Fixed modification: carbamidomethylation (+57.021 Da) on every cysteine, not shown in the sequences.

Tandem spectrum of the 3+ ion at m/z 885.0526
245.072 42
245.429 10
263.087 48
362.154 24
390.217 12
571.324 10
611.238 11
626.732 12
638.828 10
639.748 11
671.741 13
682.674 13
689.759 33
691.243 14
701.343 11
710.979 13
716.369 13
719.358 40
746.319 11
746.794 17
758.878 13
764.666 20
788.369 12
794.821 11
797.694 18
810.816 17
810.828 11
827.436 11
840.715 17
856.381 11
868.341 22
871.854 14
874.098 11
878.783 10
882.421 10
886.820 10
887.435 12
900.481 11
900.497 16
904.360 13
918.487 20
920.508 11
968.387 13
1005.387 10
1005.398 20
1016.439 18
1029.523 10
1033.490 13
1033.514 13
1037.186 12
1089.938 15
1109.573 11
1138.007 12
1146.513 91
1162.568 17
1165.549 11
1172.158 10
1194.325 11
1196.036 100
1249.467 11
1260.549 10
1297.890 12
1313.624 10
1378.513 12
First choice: SEDSDKEDVDEEIEDAKPFLVED
ID confidence: secure, 99%
Modified residues: none | Molecular formula: C111H169N25O50 | Error: -3.4 ppm | Bonds covered: 11 of 22 | Protein match: Uncharacterized protein (NEF87_002620, A0ABY6HS47) | Position in protein: 252-274 | Organism: Candidatus Lokiarchaeum
Peak labels: 263.087 (y2) | 362.154 (y3) | 719.358 (y6) | 918.487 (y8) | 1033.514 (y9) | 1162.568 (y10) | 1005.398 (b9) | 1249.467 (b11) | 1378.513 (b12) | 689.759 (b12(2+)) | 810.828 (b14(2+)) | 868.341 (b15(2+)) | 1016.439 (b18(2+)) | 1146.513 (b20(2+)) | 1196.036 (b21(2+)) | 1260.549 (b22(2+)) | 245.072 (y2-H2O) | 701.343 (y6-H2O) | 900.481 (y8-H2O) | 1138.007 (b20-NH3(2+))

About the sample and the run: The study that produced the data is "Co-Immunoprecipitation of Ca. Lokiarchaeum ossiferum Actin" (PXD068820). The sample under study is from Candidatus Lokiarchaeum ossiferum. The sample: material: formaldehyde-crosslinked cell lysate; treatment: IgG beads (control); extract: immunoprecipitation, on-bead digest. Peptides were generated by digestion with trypsin. Mass spectrometer: timsTOF HT.